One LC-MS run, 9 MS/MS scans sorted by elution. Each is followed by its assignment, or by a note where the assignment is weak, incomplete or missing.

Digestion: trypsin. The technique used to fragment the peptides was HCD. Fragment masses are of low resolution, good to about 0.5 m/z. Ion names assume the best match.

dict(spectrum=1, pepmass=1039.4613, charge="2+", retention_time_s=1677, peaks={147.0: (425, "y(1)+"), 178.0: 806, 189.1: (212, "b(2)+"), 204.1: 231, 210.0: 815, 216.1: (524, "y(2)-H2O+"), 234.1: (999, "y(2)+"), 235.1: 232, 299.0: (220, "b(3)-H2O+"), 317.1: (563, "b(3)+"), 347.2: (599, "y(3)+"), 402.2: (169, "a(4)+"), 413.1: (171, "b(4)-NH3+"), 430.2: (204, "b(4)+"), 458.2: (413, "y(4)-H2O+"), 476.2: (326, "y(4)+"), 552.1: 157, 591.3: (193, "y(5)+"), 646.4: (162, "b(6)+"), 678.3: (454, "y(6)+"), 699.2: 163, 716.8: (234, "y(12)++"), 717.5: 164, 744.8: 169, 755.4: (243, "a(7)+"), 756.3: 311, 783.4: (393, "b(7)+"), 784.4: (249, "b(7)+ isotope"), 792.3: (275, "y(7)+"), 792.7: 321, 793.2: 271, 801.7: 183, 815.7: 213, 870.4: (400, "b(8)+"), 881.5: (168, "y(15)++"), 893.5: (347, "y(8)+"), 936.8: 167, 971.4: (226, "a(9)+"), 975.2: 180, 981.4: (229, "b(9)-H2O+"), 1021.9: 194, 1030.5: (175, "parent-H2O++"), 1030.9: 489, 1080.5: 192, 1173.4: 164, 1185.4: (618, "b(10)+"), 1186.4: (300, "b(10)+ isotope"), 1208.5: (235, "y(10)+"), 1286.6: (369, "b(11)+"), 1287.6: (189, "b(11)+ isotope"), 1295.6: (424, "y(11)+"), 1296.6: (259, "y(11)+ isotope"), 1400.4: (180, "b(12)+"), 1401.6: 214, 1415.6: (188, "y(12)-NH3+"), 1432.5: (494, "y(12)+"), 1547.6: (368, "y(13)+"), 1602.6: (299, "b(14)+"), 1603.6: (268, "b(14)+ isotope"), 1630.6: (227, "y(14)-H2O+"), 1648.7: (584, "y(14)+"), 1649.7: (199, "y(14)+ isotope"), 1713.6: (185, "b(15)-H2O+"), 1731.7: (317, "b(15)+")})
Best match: TSQLTDHSEE[Carbamidomethyl]TNSDELSK
Match probability: 55%
Other candidates: TSQLTDHSE[Carbamidomethyl]ETNSDELSK, 20%; other, 25%
The doubt is over which residue is modified.

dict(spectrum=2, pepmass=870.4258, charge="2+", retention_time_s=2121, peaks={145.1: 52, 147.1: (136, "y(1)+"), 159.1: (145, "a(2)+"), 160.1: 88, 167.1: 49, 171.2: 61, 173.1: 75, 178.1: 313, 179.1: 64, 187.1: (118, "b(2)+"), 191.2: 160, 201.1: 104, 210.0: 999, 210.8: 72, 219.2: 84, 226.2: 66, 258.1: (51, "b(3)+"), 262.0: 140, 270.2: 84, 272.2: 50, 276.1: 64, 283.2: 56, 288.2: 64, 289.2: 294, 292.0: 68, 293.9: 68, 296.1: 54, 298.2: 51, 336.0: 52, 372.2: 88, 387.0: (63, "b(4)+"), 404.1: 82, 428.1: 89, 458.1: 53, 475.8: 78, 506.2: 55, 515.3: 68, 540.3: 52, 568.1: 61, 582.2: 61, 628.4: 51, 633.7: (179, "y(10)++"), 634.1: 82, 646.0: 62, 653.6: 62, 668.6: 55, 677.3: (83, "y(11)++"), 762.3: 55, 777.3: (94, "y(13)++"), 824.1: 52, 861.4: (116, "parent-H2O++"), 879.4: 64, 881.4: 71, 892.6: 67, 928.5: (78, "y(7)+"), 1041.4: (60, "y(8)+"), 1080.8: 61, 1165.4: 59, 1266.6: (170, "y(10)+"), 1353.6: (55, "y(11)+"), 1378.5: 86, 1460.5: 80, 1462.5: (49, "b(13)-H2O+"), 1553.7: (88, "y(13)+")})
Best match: SVAESPQLH[Carbamidomethyl]EEESLK
Match probability: 40%
Other candidates: SVAESPQLHE[Carbamidomethyl]EESLK, 15%; SVAESPQLHEE[Carbamidomethyl]ESLK, 10%; SVAESPQLHEEE[Carbamidomethyl]SLK, 5%; other, 30%
The doubt is over which residue is modified.

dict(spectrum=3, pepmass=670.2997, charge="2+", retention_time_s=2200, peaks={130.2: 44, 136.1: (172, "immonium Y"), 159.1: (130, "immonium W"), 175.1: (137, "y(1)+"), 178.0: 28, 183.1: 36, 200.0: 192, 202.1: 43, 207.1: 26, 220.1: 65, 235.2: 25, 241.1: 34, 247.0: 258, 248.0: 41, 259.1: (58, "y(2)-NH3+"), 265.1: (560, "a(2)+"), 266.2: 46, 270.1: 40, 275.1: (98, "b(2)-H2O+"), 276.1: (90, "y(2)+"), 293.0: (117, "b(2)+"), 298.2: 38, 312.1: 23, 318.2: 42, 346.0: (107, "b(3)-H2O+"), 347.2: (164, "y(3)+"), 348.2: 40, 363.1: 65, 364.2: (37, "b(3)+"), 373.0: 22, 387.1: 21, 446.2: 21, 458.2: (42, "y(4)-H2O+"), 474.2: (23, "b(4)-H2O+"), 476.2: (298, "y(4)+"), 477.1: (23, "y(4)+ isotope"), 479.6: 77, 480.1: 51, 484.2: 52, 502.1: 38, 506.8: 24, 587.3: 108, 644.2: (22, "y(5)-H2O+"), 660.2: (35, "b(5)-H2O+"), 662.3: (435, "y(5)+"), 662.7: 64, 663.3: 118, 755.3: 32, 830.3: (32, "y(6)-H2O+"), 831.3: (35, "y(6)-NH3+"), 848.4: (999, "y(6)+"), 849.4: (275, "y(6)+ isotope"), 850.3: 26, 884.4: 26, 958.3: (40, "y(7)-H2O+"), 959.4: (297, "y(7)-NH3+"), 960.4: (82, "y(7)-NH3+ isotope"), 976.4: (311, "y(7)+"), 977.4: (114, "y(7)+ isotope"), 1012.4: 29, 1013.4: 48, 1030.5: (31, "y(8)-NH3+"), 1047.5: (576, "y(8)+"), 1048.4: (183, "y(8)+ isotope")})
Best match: EYAQWE[Carbamidomethyl]EATR
Match probability: 75%
Other candidates: other, 25%

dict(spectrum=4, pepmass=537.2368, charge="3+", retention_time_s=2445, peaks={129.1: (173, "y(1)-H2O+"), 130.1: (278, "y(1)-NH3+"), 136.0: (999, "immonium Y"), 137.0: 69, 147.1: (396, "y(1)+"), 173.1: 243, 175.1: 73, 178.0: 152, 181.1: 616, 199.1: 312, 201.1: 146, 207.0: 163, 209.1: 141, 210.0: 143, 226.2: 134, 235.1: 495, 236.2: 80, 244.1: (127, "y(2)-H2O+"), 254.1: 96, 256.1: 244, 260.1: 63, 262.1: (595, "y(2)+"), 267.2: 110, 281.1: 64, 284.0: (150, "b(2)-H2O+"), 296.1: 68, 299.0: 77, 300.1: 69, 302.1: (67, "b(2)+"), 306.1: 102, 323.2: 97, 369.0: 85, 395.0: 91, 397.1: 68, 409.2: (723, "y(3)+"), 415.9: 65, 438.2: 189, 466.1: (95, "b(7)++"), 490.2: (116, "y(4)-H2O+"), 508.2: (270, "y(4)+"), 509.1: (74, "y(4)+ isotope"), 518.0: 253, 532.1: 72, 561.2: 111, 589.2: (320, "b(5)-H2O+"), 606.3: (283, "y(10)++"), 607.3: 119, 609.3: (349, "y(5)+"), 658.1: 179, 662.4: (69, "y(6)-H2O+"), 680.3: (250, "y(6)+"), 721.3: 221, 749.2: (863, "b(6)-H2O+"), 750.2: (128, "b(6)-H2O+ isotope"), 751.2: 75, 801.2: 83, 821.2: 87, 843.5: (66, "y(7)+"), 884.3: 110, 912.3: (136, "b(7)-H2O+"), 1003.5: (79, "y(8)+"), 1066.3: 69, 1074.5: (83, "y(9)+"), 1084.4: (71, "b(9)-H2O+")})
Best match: [Carbamidomethyl]-EDPHAC[Carbamidomethyl]YATVFDK
Match probability: 45%
Other candidates: E[Carbamidomethyl]DPHAC[Carbamidomethyl]YATVFDK, 25%; other, 30%
The doubt is over which residue is modified.

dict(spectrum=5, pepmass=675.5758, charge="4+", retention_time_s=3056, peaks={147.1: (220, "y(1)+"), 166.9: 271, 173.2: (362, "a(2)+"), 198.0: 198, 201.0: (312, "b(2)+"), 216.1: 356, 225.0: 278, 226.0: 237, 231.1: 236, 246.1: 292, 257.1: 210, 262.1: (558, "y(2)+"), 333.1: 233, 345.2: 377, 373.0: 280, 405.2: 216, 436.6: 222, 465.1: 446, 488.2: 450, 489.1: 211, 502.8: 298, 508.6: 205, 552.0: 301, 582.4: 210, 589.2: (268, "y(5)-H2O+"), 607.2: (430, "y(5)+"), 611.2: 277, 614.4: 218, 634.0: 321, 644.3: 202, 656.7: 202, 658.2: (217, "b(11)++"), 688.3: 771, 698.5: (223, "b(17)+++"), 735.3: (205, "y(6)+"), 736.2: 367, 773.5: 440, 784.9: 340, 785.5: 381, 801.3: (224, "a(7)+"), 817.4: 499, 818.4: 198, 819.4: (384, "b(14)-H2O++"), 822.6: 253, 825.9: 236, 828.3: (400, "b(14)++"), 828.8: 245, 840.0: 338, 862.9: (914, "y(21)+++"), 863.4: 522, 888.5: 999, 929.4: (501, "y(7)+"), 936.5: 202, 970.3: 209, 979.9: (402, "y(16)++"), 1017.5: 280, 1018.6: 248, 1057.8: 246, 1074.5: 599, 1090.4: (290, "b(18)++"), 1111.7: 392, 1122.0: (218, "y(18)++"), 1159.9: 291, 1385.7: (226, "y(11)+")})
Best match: LSQEFHSLEDKLDLDH[Carbamidomethyl]KSEEDK
Match probability: 65%
Other candidates: other, 35%

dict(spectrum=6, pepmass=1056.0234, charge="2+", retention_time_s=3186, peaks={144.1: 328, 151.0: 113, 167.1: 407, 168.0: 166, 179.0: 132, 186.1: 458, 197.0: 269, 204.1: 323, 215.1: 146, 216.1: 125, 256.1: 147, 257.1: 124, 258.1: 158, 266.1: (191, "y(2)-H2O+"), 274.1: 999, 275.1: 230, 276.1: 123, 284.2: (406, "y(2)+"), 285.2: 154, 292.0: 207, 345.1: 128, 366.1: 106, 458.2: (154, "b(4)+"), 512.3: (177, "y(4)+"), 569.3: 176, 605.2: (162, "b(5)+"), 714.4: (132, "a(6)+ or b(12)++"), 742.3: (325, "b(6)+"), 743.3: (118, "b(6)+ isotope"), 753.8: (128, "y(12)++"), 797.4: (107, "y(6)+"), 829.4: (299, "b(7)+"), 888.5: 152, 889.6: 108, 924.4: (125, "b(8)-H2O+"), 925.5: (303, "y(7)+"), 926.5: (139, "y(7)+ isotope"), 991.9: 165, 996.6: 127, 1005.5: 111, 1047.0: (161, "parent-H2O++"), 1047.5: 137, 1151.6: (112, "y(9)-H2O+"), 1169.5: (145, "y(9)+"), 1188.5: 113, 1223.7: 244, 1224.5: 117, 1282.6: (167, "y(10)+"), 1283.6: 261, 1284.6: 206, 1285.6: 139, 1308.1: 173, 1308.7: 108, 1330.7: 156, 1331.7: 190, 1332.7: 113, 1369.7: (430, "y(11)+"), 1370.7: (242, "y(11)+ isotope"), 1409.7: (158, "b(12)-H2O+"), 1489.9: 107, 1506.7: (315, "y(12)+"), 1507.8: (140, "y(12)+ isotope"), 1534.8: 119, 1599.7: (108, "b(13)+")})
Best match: LSQEFHSLEDKLD[Carbamidomethyl]LDHK
Match probability: 55%
Other candidates: LSQEFHSLEDKLDLD[Carbamidomethyl]HK, 15%; other, 30%
The doubt is over which residue is modified.

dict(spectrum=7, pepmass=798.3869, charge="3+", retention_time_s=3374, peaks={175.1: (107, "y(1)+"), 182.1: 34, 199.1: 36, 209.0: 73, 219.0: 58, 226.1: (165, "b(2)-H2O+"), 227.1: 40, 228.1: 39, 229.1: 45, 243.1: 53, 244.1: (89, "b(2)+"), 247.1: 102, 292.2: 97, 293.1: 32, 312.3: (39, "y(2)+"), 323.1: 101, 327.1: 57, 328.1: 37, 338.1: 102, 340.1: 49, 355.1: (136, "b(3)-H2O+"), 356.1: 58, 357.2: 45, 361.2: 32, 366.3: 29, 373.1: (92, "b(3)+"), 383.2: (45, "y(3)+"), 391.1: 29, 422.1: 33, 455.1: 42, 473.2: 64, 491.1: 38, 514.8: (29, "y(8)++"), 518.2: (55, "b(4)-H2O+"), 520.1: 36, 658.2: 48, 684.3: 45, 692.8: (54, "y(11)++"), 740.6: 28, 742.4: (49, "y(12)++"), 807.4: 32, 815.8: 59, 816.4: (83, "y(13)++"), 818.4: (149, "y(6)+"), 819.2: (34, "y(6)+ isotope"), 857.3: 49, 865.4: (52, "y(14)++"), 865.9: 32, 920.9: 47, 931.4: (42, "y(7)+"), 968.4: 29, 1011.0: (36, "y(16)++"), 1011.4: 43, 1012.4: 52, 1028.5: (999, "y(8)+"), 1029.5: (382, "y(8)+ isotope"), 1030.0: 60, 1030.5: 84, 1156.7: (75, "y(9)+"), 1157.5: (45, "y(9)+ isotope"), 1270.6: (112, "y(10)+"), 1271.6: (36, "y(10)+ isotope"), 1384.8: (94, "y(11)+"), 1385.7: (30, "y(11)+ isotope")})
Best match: ENEYQVFVNNKPIC[Carbamidomethyl]QFAHR
Match probability: 99%
Other candidates: none
Modifications: carbamidomethylation on C14; Elemental formula: C106H157N31O31S; Precursor error: +0.3 ppm; Residues whose order the peaks leave open: E1-N2, Y4-Q5, C14-F16

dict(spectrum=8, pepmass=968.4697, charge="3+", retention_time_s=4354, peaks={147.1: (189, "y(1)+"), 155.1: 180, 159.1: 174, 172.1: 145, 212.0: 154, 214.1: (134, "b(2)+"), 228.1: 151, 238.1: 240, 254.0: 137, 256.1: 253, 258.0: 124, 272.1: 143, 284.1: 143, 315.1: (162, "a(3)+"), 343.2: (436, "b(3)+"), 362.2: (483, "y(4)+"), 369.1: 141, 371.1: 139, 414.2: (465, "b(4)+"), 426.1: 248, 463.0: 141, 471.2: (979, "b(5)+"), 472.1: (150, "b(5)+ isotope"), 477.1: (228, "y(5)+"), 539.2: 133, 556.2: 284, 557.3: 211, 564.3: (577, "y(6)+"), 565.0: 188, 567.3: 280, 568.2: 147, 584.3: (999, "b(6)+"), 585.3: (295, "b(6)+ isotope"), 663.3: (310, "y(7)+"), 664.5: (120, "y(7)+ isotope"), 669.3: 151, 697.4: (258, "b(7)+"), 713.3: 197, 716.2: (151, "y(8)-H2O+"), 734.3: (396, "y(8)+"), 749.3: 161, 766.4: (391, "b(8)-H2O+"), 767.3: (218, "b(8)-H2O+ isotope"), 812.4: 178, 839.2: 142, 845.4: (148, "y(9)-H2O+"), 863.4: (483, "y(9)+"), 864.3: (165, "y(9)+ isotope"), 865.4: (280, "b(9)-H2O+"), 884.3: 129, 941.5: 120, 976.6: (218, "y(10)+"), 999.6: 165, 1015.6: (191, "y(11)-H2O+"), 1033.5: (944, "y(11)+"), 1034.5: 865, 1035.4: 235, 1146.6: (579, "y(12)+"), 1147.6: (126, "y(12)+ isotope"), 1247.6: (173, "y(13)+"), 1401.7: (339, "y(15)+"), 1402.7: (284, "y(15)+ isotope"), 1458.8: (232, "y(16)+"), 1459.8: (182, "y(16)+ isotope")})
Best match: [Carbamidomethyl]-VGEAGLLSVDC[Carbamidomethyl]SEAGPGTLGLEAVSDSGAK
Match probability: 75%
Other candidates: other, 25%

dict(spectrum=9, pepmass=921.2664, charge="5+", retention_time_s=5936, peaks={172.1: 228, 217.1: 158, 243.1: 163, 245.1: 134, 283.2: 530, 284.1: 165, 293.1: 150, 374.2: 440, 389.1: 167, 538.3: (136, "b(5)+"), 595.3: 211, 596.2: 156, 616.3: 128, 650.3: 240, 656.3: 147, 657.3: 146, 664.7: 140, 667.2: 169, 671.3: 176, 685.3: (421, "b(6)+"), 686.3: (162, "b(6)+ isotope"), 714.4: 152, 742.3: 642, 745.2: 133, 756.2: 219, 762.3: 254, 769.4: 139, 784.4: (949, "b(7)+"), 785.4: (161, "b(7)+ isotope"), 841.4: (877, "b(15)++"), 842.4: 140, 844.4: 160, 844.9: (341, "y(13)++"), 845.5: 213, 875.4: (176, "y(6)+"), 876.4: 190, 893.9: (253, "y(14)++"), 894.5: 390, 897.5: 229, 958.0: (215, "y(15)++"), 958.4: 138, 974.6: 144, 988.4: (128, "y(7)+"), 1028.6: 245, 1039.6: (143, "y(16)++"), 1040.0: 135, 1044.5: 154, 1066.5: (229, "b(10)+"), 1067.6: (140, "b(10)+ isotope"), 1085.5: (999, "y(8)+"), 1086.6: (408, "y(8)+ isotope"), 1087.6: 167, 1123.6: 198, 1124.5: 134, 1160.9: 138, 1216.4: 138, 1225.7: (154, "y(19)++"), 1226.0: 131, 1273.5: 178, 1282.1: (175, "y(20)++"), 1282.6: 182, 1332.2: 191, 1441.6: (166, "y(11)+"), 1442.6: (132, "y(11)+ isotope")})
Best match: LHTDAFVPGQPFELQFLVLENEYQVFVNNKPIC[Carbamidomethyl]QFAH[Carbamidomethyl]R
Match probability: 35%
Other candidates: other, 65%